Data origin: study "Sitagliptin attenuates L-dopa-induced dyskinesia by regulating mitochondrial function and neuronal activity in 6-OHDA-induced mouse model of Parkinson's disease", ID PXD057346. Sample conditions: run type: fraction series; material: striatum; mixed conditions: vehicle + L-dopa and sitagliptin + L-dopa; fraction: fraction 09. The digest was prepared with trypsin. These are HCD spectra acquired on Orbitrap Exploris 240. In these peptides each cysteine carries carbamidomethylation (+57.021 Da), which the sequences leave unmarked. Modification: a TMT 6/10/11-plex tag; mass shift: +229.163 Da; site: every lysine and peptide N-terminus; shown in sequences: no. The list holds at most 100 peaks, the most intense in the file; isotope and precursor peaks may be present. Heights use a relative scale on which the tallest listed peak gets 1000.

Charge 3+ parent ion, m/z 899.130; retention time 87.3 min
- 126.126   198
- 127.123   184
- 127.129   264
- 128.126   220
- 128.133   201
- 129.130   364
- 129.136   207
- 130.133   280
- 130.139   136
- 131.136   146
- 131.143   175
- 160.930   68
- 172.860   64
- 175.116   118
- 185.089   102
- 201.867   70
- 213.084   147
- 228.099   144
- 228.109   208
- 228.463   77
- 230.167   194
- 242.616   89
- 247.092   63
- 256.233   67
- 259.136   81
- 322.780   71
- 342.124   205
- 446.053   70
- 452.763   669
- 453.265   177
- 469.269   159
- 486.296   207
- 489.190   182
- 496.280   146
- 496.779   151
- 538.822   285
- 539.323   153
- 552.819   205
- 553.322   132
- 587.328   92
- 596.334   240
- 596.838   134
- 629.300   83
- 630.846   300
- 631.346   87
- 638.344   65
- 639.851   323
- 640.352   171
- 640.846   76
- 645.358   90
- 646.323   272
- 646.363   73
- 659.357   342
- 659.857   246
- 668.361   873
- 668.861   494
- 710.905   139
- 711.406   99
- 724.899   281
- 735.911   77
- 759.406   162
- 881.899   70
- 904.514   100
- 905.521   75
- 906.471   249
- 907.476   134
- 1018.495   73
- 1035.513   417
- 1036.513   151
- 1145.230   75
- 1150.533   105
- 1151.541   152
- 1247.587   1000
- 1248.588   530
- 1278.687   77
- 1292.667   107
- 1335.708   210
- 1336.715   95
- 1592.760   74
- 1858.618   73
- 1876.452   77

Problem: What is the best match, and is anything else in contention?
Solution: AKMDSLSSGIPDEFICPITR 99%

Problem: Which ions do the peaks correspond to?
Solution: 175.12 (y1), 486.30 (y4), 646.32 (y5), 759.41 (y6), 906.47 (y7), 1035.51 (y8), 1150.53 (y9), 1247.59 (y10), 904.51 (b4), 452.76 (b4++), 496.28 (b5++), 552.82 (b6++), 596.33 (b7++), 1278.69 (b8), 639.85 (b8++), 1335.71 (b9), 668.36 (b9++), 724.90 (b10++), 259.14 (y2-NH3), 469.27 (y4-NH3), 629.30 (y5-NH3), 1018.50 (y8-NH3), 587.33 (b7-H2O++), 630.85 (b8-H2O++), 659.36 (b9-H2O++), 185.09 (int PD-CO), 213.08 (int PD), 342.12 (int PDE), 489.19 (int PDEF), 230.17 (whole tag), 126.13 (reporter), 127.12 (reporter), 127.13 (reporter), 128.13 (reporter), 128.13 (reporter), 129.13 (reporter), 129.14 (reporter), 130.13 (reporter), 130.14 (reporter), 131.14 (reporter), 131.14 (reporter), 453.27 (b4++ 13C), 496.78 (b5++ 13C), 553.32 (b6++ 13C), 596.84 (b7++ 13C), 631.35 (b8-H2O++ 13C), 640.35 (b8++ 13C), 659.86 (b9-H2O++ 13C), 668.86 (b9++ 13C), 905.52 (b4 13C), 907.48 (y7 13C), 1036.51 (y8 13C), 1248.59 (y10 13C), 1336.72 (b9 13C)

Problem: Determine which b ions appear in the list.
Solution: b4, b5, b6, b7, b8, b9 and b10.

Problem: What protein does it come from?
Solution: WD repeat, SAM and U-box domain-containing protein 1 (Wdsub1, Q9D0I6), residues 393 to 412.

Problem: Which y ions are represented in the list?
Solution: y1, y4, y5, y6, y7, y8, y9 and y10.

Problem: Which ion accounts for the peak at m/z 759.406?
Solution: m/z 759.406 is labelled y6, which refers to the last 6 residues (ICPITR), charge 1+.